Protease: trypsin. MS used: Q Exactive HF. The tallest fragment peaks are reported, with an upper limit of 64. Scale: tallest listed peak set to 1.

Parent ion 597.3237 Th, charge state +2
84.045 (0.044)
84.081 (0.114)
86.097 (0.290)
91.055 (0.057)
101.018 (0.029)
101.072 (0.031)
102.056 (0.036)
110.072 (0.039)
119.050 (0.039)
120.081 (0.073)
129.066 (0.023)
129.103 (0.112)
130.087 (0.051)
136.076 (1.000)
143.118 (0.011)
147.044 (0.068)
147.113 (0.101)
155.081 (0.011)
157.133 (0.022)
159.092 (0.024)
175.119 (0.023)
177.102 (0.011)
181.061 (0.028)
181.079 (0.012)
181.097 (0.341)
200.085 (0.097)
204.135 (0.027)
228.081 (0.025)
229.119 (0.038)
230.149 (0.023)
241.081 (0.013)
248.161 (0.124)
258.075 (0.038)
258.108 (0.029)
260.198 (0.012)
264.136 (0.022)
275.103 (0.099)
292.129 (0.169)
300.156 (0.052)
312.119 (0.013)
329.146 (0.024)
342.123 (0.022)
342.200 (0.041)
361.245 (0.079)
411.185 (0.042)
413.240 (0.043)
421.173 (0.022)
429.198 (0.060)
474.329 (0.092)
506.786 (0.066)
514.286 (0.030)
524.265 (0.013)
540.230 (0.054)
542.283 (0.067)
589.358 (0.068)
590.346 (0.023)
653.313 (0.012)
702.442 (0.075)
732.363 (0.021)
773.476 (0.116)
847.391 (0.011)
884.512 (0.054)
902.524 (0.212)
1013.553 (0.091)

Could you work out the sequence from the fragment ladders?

Precursor m/z 597.3237, charge 2+, neutral mass 1192.633 Da.

Reading the y ions from the C-terminus, with water plus a proton (19.018) as the start:
y1 147.113: +128.095 = K
y2 248.161: +101.048 = T
y3 361.245: +113.084 = L/I
y4 474.329: +113.084 = L/I
y5 589.358: +115.029 = D
y6 702.442: +113.084 = L/I
y7 773.476: +71.034 = A
y8 902.524: +129.048 = E
Step from the final y ion to the whole peptide (MH+): 291.12 = a gap consistent with Q + Y

Series: b; read from: N-terminus; start: a proton (1.007):
b2 292.129: +291.122 = a gap consistent with Q + Y
b3 421.173: +129.044 = E

The steps fix [291.122]EALDLLTK, where a mass stands for residues that they leave open. Any L could be I.

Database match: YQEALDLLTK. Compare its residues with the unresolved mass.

291.122 Da is YQ, whose residues add up to 291.122.
Calculated mass 1192.634 Da; observed 1192.633 Da.

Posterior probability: 0.99
Interpreted peaks:
84.045: imm(E-H2O)
84.081: imm(K-NH3)
86.097: imm(L/I)
101.072: imm(Q)
102.056: imm(E)
129.103: y1-H2O+
130.087: y1-NH3+
136.076: imm(Y)
147.113: y1+
229.119: internal-LD
230.149: y2-H2O+
248.161: y2+
258.108: internal-QE
264.136: a2+
275.103: b2-NH3+
292.129: b2+
300.156: internal-ALD
329.146: internal-QEA
361.245: y3+
413.240: internal-ALDL
421.173: b3+
429.198: internal-EALD
474.329: y4+
506.786: y9-H2O++
589.358: y5+
702.442: y6+
773.476: y7+
884.512: y8-H2O+
902.524: y8+
1013.553: y9-NH3+